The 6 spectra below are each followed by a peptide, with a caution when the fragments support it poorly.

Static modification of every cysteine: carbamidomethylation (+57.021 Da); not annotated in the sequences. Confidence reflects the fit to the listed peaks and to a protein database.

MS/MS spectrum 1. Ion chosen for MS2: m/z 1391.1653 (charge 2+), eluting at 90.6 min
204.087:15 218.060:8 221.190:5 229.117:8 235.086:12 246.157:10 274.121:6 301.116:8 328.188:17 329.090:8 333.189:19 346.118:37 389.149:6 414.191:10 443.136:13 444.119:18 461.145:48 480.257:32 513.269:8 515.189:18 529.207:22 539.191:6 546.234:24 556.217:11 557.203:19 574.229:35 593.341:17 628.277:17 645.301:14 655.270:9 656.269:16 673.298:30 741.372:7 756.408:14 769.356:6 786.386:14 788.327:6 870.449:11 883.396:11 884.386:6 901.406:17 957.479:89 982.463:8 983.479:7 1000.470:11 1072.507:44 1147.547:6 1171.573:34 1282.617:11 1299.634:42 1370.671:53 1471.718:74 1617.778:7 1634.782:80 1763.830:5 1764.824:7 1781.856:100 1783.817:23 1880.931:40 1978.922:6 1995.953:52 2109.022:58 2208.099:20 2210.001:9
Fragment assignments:
mz,ion
246.157,y2 +AR
333.189,y3 +S
480.257,y4 +F
593.341,y5 +I
756.408,y6 +Y
870.449,y7 +N
957.479,y8 +S
1072.507,y9 +D
1171.573,y10 +V
1299.634,y11 +Q
1370.671,y12 +A
1471.718,y13 +T
1634.782,y14 +Y
1781.856,y15 +F
1880.931,y16 +V
1995.953,y17 +D
2109.022,y18 +L
2208.099,y19 +V
218.060,b2 +CG
346.118,b3 +Q
461.145,b4 +D
574.229,b5 +L
673.298,b6 +V
786.386,b7 +L
901.406,b8 +D
1000.470,b9 +V
1147.547,b10 +F
1763.830,y15-H2O
1764.824,y15-NH3
1978.922,y17-NH3
329.090,b3-NH3
443.136,b4-H2O
444.119,b4-NH3
556.217,b5-H2O
557.203,b5-NH3
656.269,b6-NH3
769.356,b7-NH3
883.396,b8-H2O
884.386,b8-NH3
982.463,b9-H2O
546.234,a5
645.301,a6
229.117,DL internal
301.116,GQD internal
328.188,DLV internal
Plausible peptides: {"CGQDLVLDVFYTAQVDSNYIFSAR": "99%"}

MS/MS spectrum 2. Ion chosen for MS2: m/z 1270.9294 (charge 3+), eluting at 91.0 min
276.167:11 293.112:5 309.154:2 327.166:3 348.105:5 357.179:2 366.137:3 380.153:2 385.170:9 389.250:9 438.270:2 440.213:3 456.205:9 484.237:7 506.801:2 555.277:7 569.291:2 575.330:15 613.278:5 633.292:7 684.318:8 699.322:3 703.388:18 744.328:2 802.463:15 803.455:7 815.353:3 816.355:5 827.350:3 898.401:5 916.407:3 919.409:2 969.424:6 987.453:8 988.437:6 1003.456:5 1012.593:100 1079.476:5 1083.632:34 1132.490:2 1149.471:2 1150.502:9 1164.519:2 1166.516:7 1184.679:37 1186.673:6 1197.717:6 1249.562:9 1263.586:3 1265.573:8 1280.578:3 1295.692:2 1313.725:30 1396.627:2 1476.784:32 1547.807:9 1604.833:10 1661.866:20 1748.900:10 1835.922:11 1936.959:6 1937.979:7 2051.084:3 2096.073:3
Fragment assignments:
mz,ion
276.167,y2 +TR
389.250,y3 +L
575.330,y4 +W
703.388,y5 +Q
802.463,y6 +V
1012.593,y8 +PI
506.801,y8(2+)
1083.632,y9 +A
1184.679,y10 +T
1313.725,y11 +E
1476.784,y12 +Y
1547.807,y13 +A
1604.833,y14 +G
1661.866,y15 +G
1748.900,y16 +S
1835.922,y17 +S
1936.959,y18 +T
327.166,b4
456.205,b5 +E
555.277,b6 +V
684.318,b7 +E
815.353,b8 +M
916.407,b9 +T
987.453,b10 +A
1150.502,b11 +Y
1249.562,b12 +V
1396.627,b13 +M[Oxidation]
309.154,b4-H2O
898.401,b9-H2O
969.424,b10-H2O
1132.490,b11-H2O
293.112,YE internal
385.170,PSAE internal
438.270,PIVQ internal
484.237,PSAEV internal
613.278,PSAEVE internal
Plausible peptides: {"APSAEVEMTAYVM[Oxidation]MSM[Oxidation]LTSSGGAYETAPIVQWLTR": "40%", "APSAEVEMTAYVM[Oxidation]M[Oxidation]SMLTSSGGAYETAPIVQWLTR": "40%", "APSAEVEMTAYVMM[Oxidation]SM[Oxidation]LTSSGGAYETAPIVQWLTR": "15%"}

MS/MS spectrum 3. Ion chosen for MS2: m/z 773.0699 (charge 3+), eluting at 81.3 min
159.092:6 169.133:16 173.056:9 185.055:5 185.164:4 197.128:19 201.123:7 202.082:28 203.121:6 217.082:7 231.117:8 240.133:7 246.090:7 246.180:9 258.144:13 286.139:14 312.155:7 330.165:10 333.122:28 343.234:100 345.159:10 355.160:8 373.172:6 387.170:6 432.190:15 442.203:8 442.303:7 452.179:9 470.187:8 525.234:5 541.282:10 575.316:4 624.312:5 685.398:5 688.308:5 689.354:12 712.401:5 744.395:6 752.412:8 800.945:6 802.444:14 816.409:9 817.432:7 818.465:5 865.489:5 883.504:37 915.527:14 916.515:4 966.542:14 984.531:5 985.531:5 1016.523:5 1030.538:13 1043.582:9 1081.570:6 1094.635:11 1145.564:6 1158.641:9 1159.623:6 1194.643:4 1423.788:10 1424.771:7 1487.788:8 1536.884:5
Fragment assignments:
mz,ion
246.180,y2 +VK
343.234,y3 +P
442.303,y4 +V
685.398,y6 +GW
883.504,y8 +PT
1030.538,y9 +M[Oxidation]
1158.641,y10 +K
1487.788,y13 +SEI
744.395,y13(2+)
800.945,y14(2+) +I
1016.523,y18(2+)
173.056,b2 +DG
286.139,b3 +I
373.172,b4 +S
865.489,y8-H2O
966.542,y9-CH4SO
1094.635,y10-CH4SO
1423.788,y13-CH4SO
712.401,y13-CH4SO(2+)
1536.884,y14-CH4SO
984.531,y18-CH4SO(2+)
355.160,b4-H2O
470.187,b5-NH3
258.144,a3
169.133,VP-CO internal
197.128,VP internal
201.123,IS internal
202.082,SN internal
203.121,MV-CO internal
217.082,SE internal
231.117,MV internal
246.090,NM internal
312.155,ISE-H2O internal
330.165,ISE internal
333.122,SNM internal
345.159,NMV internal
432.190,SNMV internal
159.092,W immonium
Plausible peptides: {"DGISNMVISEIKM[Oxidation]PTGWVPVK": "99%"}

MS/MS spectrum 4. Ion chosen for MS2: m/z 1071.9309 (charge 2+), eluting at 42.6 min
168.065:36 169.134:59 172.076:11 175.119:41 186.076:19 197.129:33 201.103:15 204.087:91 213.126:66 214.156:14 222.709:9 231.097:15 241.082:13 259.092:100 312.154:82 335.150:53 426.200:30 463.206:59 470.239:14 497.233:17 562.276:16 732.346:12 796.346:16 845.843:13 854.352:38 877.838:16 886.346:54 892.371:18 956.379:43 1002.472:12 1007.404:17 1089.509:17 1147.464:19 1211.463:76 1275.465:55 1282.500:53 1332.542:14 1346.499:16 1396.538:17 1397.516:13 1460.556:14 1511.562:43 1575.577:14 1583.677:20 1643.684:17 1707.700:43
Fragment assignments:
mz,ion
175.119,y1 +R
335.150,y2 +C
463.206,y3 +Q
562.276,y4 +V
796.346,y6 +SM[Oxidation]
956.379,y7 +C
1275.465,y10 +GM[Oxidation]D
1346.499,y11 +A
1460.556,y12 +N
1575.577,y13 +D
886.346,y15(2+) +PV
1007.404,y17(2+) +EI
259.092,b2 +EE
732.346,y6-CH4SO
1211.463,y10-CH4SO
1282.500,y11-CH4SO
1396.538,y12-CH4SO
1511.562,y13-CH4SO
1707.700,y15-CH4SO
854.352,y15-CH4SO(2+)
877.838,y15-NH3(2+)
241.082,b2-H2O
231.097,a2
312.154,PVD internal
426.200,PVDN internal
497.233,PVDNA internal
Plausible peptides: {"EEIPVDNAGM[Oxidation]DCSM[Oxidation]VQCR": "99%"}

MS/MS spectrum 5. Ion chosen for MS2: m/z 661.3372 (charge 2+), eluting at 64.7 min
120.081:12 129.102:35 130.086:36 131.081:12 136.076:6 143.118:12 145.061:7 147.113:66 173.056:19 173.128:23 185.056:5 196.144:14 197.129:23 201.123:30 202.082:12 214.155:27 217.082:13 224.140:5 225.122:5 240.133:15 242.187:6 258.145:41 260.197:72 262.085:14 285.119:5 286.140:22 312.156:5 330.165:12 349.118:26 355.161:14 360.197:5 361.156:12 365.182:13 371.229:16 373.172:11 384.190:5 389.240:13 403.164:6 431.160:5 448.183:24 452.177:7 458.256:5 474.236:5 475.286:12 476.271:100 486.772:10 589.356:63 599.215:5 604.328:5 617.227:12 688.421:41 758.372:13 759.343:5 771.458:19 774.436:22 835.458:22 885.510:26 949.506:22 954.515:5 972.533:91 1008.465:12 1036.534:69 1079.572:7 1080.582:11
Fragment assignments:
mz,ion
147.113,y1 +K
260.197,y2 +I
389.240,y3 +E
476.271,y4 +S
589.356,y5 +I
688.421,y6 +V
835.458,y7 +M[Oxidation]
949.506,y8 +N
1036.534,y9 +S
173.056,b2 +DG
286.140,b3 +I
373.172,b4 +S
129.102,y1-H2O
130.086,y1-NH3
242.187,y2-H2O
371.229,y3-H2O
458.256,y4-H2O
771.458,y7-CH4SO
885.510,y8-CH4SO
972.533,y9-CH4SO
355.161,b4-H2O
617.227,b6-NH3
145.061,a2
258.145,a3
173.128,IS-CO internal
201.123,IS internal
202.082,SN internal
217.082,SE internal
262.085,NM[Oxidation] internal
312.156,ISE-H2O internal
330.165,ISE internal
349.118,SNM[Oxidation] internal
360.197,M[Oxidation]VI internal
361.156,NM[Oxidation]V internal
448.183,SNM[Oxidation]V internal
474.236,NM[Oxidation]VI internal
Plausible peptides: {"DGISNM[Oxidation]VISEIK": "99%"}

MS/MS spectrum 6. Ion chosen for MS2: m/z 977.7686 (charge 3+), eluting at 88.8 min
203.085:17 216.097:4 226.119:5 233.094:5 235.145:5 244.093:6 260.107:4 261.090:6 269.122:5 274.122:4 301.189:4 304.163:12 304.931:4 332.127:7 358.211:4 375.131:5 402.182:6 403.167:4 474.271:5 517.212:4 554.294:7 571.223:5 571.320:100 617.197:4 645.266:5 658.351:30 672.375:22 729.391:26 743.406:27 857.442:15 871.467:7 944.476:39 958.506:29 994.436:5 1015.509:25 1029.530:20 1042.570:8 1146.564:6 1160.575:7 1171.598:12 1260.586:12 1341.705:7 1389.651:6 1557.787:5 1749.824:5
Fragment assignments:
mz,ion
304.163,y2 +ER
474.271,y4 +GI
571.320,y5 +P
658.351,y6 +S
729.391,y7 +A
857.442,y8 +Q
944.476,y9 +S
1015.509,y10 +A
1146.564,y11 +M
1260.586,y12 +N
1389.651,y13 +E
203.085,b2 +AM
332.127,b3 +E
403.167,b4 +A
517.212,b6 +GG
645.266,b7 +Q
994.436,b10 +TTF
554.294,y5-NH3
216.097,SQ internal
233.094,ME-CO internal
244.093,EN internal
261.090,ME internal
274.122,CL internal
375.131,ENM internal
402.182,CLQ internal
Plausible peptides: {"AMEAGGQTTFCLQM[Oxidation]ENMASQASPGIER": "90%"}

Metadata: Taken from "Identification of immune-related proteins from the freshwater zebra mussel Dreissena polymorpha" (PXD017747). The sample comes from Dreissena polymorpha. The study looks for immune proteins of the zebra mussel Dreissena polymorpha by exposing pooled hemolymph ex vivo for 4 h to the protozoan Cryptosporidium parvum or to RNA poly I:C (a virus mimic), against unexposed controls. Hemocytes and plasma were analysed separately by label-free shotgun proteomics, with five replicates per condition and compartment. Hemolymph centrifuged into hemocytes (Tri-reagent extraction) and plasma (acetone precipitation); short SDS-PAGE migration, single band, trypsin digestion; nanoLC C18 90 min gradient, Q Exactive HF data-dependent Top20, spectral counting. Digested with trypsin. MS used: Q Exactive HF.